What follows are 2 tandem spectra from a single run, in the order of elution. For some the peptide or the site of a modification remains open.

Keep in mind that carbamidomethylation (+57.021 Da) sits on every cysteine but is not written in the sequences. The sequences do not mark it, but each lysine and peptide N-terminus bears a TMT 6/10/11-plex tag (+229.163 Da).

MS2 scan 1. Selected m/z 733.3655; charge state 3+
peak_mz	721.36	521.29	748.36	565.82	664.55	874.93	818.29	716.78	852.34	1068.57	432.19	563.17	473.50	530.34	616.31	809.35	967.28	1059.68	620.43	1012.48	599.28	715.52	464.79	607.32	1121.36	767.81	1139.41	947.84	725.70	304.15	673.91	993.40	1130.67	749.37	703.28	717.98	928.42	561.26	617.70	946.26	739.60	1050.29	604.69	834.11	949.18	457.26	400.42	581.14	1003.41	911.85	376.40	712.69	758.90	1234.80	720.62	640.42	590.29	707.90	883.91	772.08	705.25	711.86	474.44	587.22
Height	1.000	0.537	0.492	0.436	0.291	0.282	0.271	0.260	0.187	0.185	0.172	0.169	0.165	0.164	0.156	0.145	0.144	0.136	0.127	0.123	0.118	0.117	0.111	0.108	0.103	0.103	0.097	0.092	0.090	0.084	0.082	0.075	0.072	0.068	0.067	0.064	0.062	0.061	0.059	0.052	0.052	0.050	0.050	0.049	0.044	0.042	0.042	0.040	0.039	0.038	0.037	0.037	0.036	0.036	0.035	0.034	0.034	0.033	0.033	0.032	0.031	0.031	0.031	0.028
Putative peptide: AVGYQPTLATDMGTMQER (secure, 99%)
Calculated mass: 2197.0710 Da; Cleavages seen: 14 of 17; Protein: ATP synthase F(1) complex catalytic subunit beta, mitochondrial (Atp5f1b, P56480); Position in protein: 328-345; Species: Mus musculus
What each peak is: 304.15 y2, 432.19 y3, 563.17 y4, 664.55 y5, 721.36 y6, 852.34 y7, 967.28 y8, 1068.57 y9, 1139.41 y10, 725.70 y13++, 400.42 b2, 457.26 b3, 620.43 b4, 748.36 b5, 1059.68 b8, 530.34 b8++, 1130.67 b9, 565.82 b9++, 616.31 b10++, 673.91 b11++, 739.60 b12++, 767.81 b13++, 818.29 b14++, 883.91 b15++, 947.84 b16++, 1012.48 b17++, 703.28 y6-H2O, 928.42 b7-H2O, 607.32 b10-H2O++, 758.90 b13-H2O++, 809.35 b14-H2O++, 874.93 b15-H2O++, 749.37 b5 iso1

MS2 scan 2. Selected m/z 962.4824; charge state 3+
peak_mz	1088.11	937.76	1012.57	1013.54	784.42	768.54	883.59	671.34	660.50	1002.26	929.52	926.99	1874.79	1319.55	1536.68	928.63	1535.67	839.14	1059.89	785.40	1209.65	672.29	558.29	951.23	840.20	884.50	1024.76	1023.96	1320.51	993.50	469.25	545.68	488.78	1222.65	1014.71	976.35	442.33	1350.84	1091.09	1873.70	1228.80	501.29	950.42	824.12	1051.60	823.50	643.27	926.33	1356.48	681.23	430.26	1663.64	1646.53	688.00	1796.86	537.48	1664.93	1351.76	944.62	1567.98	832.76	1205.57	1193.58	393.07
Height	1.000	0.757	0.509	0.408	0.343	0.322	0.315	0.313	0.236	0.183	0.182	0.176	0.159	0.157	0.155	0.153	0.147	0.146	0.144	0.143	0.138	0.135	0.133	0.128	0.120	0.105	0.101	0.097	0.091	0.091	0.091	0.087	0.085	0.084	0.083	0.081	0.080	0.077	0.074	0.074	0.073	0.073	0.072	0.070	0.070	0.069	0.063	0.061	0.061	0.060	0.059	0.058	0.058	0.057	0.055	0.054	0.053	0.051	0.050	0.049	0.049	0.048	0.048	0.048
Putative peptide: TVAGIIVEPIQSEGGDNHASD(-h2o)DFFR (outside chance, 35%) / TVAGIIVEPIQSEGGDNHASDD(-h2o)FFR (outside chance, 35%) / TVAGIIVEPIQSEGGDNHAS(-h2o)DDFFR (outside chance, 15%)
Protein: 4-aminobutyrate aminotransferase, mitochondrial (Abat, P61922); Position in protein: 286-310; Species: Mus musculus
What each peak is (best match): 469.25 y3, 681.23 y5, 839.14 y7, 976.35 y8, 488.78 y8++, 545.68 y9++, 1205.57 y10, 1319.55 y12, 660.50 y12++, 1535.67 y14, 768.54 y14++, 1663.64 y15, 1873.70 y17, 937.76 y17++, 1002.26 y18++, 1051.60 y19++, 1228.80 y23++, 430.26 b2, 501.29 b3, 558.29 b4, 671.34 b5, 784.42 b6, 883.59 b7, 442.33 b7++, 1012.57 b8, 1222.65 b10, 1350.84 b11, 1023.96 b18++, 1059.89 b19++, 1356.48 b24++, 1646.53 y15-NH3, 823.50 y15-H2O++, 928.63 y17-H2O++, 672.29 b5 iso1, 785.40 b6 iso1, 884.50 b7 iso1, 1013.54 b8 iso1, 1320.51 y12 iso1, 1351.76 b11 iso1, 1536.68 y14 iso1

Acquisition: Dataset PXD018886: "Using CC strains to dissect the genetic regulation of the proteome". Origin (species): Mus musculus. The digestion used trypsin. Spectra were acquired by CID fragmentation; the instrument was Orbitrap Fusion Lumos. Fragment tolerance: 0.5 m/z.